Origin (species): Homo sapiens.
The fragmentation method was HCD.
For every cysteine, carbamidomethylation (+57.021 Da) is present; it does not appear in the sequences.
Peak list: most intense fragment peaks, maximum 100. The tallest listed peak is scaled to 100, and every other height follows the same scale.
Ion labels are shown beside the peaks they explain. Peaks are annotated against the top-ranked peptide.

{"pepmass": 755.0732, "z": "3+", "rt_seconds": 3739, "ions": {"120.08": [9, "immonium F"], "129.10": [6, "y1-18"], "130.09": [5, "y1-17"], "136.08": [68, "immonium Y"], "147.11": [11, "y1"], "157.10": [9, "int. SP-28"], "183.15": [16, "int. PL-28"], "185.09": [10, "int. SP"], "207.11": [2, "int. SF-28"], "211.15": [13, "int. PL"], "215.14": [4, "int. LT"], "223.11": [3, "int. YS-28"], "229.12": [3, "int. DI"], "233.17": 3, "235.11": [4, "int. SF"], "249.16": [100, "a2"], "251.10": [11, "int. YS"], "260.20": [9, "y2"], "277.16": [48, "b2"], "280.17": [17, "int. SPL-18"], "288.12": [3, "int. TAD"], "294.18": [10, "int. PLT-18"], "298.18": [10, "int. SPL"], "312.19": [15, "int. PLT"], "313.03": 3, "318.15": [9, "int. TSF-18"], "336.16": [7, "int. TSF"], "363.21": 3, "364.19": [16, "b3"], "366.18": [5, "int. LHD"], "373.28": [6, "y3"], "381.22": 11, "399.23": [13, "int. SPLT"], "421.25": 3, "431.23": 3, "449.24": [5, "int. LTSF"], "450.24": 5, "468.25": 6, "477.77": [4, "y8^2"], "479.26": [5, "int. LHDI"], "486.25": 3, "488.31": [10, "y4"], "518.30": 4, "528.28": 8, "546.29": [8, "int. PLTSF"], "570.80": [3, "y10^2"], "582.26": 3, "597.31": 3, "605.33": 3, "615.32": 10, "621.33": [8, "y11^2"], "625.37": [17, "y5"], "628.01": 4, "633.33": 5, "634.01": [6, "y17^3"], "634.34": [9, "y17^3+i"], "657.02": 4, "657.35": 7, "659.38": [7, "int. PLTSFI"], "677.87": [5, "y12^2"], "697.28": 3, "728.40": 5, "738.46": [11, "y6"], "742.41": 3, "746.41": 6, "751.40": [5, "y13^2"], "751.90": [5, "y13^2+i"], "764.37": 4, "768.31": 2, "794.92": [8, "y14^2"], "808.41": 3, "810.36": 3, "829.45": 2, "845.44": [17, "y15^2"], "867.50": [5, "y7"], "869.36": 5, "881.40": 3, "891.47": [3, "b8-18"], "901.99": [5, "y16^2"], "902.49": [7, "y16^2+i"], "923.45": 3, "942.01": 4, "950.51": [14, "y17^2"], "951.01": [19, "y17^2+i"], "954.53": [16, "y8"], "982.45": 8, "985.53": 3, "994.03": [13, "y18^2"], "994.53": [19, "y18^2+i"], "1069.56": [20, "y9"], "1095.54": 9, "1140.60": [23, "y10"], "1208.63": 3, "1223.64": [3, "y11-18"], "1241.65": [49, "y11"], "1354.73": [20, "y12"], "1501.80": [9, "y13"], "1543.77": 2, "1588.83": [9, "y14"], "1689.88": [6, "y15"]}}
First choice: IYSPLTSFITADSELHDIIK (high)
Formula: C104H163N23O33
Precursor mass error: +8.6 ppm
Explained intensity: 83%
Cleavages seen: 18 of 19
Source protein: Probable methyltransferase-like protein 25 (METTL25, Q8N6Q8)
Stretches of unproven order: I1-Y2